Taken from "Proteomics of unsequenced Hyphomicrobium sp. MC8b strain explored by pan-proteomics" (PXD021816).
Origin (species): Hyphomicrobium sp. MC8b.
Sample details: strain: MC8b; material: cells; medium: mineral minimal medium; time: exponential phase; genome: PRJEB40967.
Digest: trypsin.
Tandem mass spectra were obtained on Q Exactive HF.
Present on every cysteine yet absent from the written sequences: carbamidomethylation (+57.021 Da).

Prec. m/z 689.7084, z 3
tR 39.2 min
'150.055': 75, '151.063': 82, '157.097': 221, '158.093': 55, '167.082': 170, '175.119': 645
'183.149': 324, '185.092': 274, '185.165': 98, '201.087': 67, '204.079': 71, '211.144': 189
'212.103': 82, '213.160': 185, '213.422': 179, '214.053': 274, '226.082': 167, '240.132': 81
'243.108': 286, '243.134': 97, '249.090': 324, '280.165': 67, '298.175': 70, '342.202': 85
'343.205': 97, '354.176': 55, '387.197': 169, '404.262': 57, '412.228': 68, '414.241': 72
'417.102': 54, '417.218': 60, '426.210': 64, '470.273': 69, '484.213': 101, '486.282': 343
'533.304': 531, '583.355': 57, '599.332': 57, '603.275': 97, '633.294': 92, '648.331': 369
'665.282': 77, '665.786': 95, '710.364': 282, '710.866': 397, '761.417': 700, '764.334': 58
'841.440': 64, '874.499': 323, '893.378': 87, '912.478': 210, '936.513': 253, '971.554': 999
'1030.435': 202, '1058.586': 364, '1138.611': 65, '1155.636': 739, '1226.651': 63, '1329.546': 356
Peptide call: NQKVLEEAPSPLLDEKTR, 0.99
Modified residues: none
Chemical formula: C89H151N25O31
Calculated mass: 2066.1008 Da
Precursor error: +1.3 ppm
Matched intensity: 67%
Neutral mass: 2066.103 Da
Residues the ladder does not order: N1-Q2, K3-V4, K16-T17
Ions assigned: 175.119 y1, 404.262 y3, 533.304 y4, 648.331 y5, 761.417 y6, 874.499 y7, 971.554 y8, 486.282 y8++, 1058.586 y9, 1155.636 y10, 243.108 b2, 470.273 b4, 583.355 b5, 841.440 b7, 912.478 b8, 158.093 y1-NH3, 1138.611 y10-NH3, 226.082 b2-NH3, 354.176 b3-NH3, 343.205 a3, 157.097 PS-CO internal, 167.082 PS-H2O internal, 183.149 PL-CO internal, 185.092 PS internal, 185.165 VL-CO internal, 201.087 EA internal, 211.144 PL internal, 213.160 VL internal, 243.134 LE internal, 280.165 SPL-H2O internal, 298.175 SPL internal, 342.202 VLE internal